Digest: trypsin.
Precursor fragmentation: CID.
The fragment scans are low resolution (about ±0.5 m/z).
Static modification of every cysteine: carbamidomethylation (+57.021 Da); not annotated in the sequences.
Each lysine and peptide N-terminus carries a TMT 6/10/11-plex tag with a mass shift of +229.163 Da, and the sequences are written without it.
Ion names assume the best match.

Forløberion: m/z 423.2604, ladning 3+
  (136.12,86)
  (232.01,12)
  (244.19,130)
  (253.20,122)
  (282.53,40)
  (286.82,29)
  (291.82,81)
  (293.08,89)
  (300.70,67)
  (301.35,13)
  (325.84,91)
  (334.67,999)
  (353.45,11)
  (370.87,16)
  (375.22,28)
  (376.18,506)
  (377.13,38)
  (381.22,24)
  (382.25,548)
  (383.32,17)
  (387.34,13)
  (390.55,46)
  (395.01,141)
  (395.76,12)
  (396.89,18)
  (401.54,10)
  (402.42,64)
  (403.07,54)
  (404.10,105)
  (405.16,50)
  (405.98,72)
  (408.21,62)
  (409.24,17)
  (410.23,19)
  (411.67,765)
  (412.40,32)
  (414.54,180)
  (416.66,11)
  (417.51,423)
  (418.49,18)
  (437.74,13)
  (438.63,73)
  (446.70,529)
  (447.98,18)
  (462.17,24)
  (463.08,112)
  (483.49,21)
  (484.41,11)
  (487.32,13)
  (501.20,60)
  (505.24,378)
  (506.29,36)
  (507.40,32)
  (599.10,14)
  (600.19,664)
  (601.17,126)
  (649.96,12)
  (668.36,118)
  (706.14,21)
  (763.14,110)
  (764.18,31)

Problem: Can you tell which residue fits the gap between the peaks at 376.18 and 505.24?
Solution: The residue matching the gap of 129.06 is glutamate (E), residue mass 129.04.

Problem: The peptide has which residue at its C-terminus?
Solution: Lysine, written K.

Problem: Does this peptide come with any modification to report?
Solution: The answer is no.

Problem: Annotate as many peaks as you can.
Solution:
376.18: y1
505.24: y2
253.20: y2^2
325.84: b4^2
763.14: b5
382.25: b5^2
446.70: b6^2 or y6^2
417.51: parent-18^3
506.29: y2 iso1
764.18: b5 iso1

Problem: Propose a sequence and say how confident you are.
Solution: FSVSIEK, probability 85%; LGTVYEK, probability 5%
Different peptides fit this precursor.

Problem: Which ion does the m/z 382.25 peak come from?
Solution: What appears at m/z 382.25 is b5^2, namely the first 5 residues (FSVSI), charge 2+.